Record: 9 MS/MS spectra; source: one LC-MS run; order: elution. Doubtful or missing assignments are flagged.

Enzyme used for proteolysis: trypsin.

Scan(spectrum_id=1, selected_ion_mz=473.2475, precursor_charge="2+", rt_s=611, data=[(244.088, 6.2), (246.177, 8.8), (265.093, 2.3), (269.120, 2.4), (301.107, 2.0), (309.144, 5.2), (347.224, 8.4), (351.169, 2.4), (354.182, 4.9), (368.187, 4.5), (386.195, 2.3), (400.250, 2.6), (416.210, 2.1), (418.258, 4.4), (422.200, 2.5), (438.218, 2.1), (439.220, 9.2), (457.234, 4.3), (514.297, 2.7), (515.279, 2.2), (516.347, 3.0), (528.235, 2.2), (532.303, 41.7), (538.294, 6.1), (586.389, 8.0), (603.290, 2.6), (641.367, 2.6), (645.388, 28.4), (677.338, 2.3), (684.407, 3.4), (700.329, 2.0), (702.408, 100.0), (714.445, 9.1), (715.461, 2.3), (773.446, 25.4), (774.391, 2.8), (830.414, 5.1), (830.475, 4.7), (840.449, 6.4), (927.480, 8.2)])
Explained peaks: 244.088 b3+ | 246.177 y2+ | 301.107 b4+ | 347.224 y3+ | 400.250 y4-H2O+ | 418.258 y4+ | 514.297 y5-H2O+ | 515.279 y5-NH3+ | 528.235 b6+ | 532.303 y5+ | 645.388 y6+ | 684.407 y7-H2O+ | 700.329 b8+ | 702.408 y7+ | 773.446 y8+ | 830.475 y9+
Putative IDs:
* DGAGLNATVK - 99%
Elemental formula: C39H68N12O15

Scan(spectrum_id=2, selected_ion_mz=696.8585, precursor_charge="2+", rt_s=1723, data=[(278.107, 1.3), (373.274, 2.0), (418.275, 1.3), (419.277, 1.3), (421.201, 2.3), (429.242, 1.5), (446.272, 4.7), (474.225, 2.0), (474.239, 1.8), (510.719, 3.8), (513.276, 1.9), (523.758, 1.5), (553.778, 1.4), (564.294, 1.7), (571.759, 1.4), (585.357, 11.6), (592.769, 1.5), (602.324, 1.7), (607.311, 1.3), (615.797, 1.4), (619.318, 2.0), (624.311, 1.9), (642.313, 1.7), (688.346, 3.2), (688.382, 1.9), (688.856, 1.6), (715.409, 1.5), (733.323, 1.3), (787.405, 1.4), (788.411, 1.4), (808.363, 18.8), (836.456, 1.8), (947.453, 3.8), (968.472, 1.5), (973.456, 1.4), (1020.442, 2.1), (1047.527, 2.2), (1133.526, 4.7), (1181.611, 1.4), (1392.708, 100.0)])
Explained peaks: 373.274 y3+ | 418.275 a4+ | 429.242 b4-NH3+ | 446.272 b4+ | 474.225 y8++ | 510.719 b9++ | 523.758 y9++ | 585.357 y5+ | 624.311 y11-NH3++ | 688.346 p-NH3++ | 787.405 y7+ | 788.411 y7+ iso1 | 808.363 b7+ | 947.453 y8+ | 1020.442 b9+ | 1133.526 b10+ | 1392.708 p+
Putative IDs:
* KAFVC(+57.02)SDPDLIK - 99%
Elemental formula: C62H101N15O19S

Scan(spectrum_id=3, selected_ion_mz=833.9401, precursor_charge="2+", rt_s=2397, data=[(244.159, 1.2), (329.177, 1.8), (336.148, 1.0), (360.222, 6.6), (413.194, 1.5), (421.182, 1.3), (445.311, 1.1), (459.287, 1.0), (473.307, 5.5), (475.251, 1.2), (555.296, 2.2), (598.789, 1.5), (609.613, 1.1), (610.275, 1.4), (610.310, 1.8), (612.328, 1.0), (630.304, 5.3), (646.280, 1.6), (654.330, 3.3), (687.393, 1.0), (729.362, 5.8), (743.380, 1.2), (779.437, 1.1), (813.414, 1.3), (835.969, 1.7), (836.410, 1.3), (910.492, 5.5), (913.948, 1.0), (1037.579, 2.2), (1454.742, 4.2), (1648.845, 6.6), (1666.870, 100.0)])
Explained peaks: 244.159 y2+ | 360.222 b3+ | 445.311 a4+ | 473.307 b4+ | 630.304 y6+ | 654.330 y12++ | 687.393 b6+ | 729.362 y7+ | 1037.579 b9+ | 1454.742 y13+ | 1666.870 p+
Putative IDs:
* LVFIVDHNVPSDSPK - 90%
Elemental formula: C76H119N19O23

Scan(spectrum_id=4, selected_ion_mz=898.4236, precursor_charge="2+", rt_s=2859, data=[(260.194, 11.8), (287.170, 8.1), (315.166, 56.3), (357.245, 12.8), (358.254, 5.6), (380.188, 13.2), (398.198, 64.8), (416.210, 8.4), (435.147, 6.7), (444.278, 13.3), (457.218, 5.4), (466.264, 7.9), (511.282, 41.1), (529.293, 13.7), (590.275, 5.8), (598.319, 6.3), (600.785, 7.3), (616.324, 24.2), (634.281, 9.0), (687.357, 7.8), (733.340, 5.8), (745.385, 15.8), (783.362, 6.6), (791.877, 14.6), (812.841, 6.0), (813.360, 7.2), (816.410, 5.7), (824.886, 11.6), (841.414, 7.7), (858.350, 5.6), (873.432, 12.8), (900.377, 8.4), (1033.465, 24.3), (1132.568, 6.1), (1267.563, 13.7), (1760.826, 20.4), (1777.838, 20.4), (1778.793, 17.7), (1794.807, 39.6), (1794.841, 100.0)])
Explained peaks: 260.194 y2+ | 287.170 a3+ | 315.166 b3+ | 357.245 y3+ | 398.198 b4-H2O+ | 416.210 b4+ | 444.278 y4+ | 511.282 b5-H2O+ | 529.293 b5+ | 598.319 b6-H2O+ | 616.324 b6+ | 634.281 y11++ | 687.357 y6+ | 745.385 b7-H2O+ | 783.362 y14-NH3++ | 791.877 y14++ | 816.410 y7+ | 841.414 y15++ | 873.432 y8+ | 1033.465 y9+ | 1267.563 y11+
Putative IDs:
* NVTTISFC(+57.02)GEENSPLK - 99%
Elemental formula: C76H122N20O28S

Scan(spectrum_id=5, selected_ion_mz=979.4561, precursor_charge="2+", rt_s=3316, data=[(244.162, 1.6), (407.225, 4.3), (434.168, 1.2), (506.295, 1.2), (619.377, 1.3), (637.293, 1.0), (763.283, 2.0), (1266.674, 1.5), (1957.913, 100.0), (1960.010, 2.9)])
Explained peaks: 244.162 y2+ | 407.225 y3+ | 434.168 b4+ | 506.295 y4+ | 619.377 y5+ | 763.283 b7+ | 1266.674 y11+ | 1957.913 p+
Putative IDs:
* TNSMEEAFKDADIVYPK - 90%
Elemental formula: C86H132N20O30S

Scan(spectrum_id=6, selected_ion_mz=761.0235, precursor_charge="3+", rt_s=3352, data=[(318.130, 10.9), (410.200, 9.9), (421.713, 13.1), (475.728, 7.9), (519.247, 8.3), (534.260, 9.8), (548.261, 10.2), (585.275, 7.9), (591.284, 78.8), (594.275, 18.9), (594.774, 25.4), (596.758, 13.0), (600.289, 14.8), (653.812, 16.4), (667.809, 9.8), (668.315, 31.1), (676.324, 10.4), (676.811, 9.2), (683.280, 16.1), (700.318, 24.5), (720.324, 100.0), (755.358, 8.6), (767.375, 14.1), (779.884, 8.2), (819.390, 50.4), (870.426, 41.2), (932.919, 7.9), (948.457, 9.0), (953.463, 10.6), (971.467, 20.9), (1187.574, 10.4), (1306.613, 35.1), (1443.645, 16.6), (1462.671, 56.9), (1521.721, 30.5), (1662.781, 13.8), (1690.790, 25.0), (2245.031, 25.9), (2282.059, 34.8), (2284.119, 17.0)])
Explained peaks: 410.200 y7++ | 534.260 y4+ | 585.275 b11-H2O++ | 591.284 y5+ | 594.275 b11++ | 594.774 b11++ iso1 | 596.758 y10-NH3++ | 667.809 b12++ | 700.318 b6+ | 720.324 y6+ | 755.358 p-NH3+++ | 819.390 y7+ | 870.426 b8+ | 953.463 b9-H2O+ | 971.467 b9+ | 1462.671 b13+ | 1662.781 a15+ | 1690.790 b15+
Putative IDs:
* AIRDEDGITTDFQVEGDFPR - 90%
Elemental formula: C98H149N27O36

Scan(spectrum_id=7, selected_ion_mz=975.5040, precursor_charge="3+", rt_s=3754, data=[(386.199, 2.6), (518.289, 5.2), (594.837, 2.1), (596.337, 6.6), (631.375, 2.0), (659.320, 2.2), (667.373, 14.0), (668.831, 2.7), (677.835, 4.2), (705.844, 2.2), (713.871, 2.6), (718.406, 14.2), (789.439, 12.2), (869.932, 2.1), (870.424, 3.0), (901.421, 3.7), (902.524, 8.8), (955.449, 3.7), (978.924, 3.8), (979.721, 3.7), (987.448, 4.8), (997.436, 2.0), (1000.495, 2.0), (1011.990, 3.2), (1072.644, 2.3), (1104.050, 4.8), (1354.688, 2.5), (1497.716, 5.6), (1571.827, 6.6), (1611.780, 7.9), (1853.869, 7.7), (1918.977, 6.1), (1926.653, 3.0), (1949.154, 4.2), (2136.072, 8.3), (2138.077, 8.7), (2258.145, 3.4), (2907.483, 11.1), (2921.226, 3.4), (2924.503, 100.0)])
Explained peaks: 386.199 b4+ | 518.289 y5+ | 596.337 b6+ | 631.375 y6+ | 667.373 b7+ | 668.831 b14-NH3++ | 705.844 b15++ | 713.871 y14-NH3++ | 718.406 y7+ | 789.439 y8+ | 902.524 y9+ | 955.449 b20++ | 1011.990 b21++ | 1104.050 b23++ | 1571.827 y16+ | 1918.977 y19+ | 2136.072 b22+ | 2258.145 y23+ | 2924.503 p+
Putative IDs:
* KAGEPLAPGANPSYGAEQNGLLASLNSVAK - 90%
Elemental formula: C127H206N36O43

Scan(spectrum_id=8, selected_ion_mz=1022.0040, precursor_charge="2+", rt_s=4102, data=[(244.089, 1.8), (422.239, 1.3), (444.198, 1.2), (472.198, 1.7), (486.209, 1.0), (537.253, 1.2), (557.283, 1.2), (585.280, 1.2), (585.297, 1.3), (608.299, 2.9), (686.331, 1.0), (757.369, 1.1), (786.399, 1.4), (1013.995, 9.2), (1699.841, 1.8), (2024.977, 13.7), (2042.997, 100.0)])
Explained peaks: 244.089 b2+ | 422.239 y3+ | 472.198 b4+ | 537.253 y4+ | 585.280 b5+ | 608.299 y5+ | 686.331 b6+ | 757.369 b7+ | 786.399 y14++ | 2042.997 p+
Putative IDs:
* QDVELTAADLHELADQFK - 90%
Elemental formula: C89H139N23O32

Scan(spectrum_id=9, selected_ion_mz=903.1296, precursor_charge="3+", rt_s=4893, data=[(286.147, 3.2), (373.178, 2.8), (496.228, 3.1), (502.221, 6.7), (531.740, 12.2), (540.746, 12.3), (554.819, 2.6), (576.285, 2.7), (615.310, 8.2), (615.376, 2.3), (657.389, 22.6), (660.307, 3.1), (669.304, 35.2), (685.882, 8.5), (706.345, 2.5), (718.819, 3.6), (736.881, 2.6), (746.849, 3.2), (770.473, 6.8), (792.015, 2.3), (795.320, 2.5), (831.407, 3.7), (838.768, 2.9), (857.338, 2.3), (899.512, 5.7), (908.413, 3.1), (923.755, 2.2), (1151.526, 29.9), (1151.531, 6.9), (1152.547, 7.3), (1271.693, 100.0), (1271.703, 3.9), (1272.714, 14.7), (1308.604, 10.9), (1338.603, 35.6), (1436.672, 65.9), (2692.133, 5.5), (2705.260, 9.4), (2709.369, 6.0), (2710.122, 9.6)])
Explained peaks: 496.228 b9-H2O++ | 531.740 b10-H2O++ | 540.746 b10++ | 615.310 internal-PGAFEI | 657.389 y6+ | 660.307 b12-H2O++ | 669.304 b12++ | 685.882 y13++ | 770.473 y7+ | 795.320 b7+ | 831.407 b16++ | 899.512 y8+ | 908.413 b8+ | 1151.531 b11+ | 1271.703 y12+ | 1436.672 b13+
Putative IDs:
* HGVEEENITAAWVPGAFEIPITAQK - 45%
* HGVEEENITAAWVPGAFEIPLTAQK - 45%
These differ only by I and L, which have the same mass.